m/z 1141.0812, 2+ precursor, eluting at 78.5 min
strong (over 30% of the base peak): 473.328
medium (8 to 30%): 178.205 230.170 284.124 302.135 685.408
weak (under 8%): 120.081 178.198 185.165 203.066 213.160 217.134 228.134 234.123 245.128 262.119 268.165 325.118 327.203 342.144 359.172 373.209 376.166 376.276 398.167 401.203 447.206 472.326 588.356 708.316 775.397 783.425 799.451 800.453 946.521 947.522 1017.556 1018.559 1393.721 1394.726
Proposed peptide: DSVVLNFNPFMAFNPDPK(tmt)
Probability correct: 99%
Formula: C103[13C]4H158N23[15N]O29S; Monoisotopic mass: 2280.1452 Da; Share of listed intensity explained: 87%; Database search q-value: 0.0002; Observed mass: 2280.148 Da
Identified fragments: {"120.081": "F immonium", "185.165": "internal-VL-CO", "203.066": "b2", "213.160": "internal-VL", "217.134": "internal-PF-CO", "228.134": "internal-LN", "230.170": "cleaved tag", "234.123": "internal-NF-CO", "245.128": "internal-PF", "262.119": "internal-NF", "284.124": "b3-H2O", "302.135": "b3", "327.203": "internal-VLN", "359.172": "internal-FNP", "373.209": "a4", "376.276": "y1", "401.203": "b4", "447.206": "internal-PFMA", "473.328": "y2", "588.356": "y3", "685.408": "y4", "708.316": "internal-PFMAFN", "775.397": "b7", "799.451": "y5", "946.521": "y6", "947.522": "y6 13C", "1017.556": "y7", "1018.559": "y7 13C"}

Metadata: The sample under study is from Mus musculus. Recorded for this sample: run type: fraction series; material: liver; genotype: Hlcs floxed; time: 24 h fasted; tmt mix: eGFP-injected control and iCre-injected Hlcs liver knockout; fraction: 9. The proteins were cleaved with trypsin. The instrument was Orbitrap Fusion Lumos, and the fragmentation method was HCD.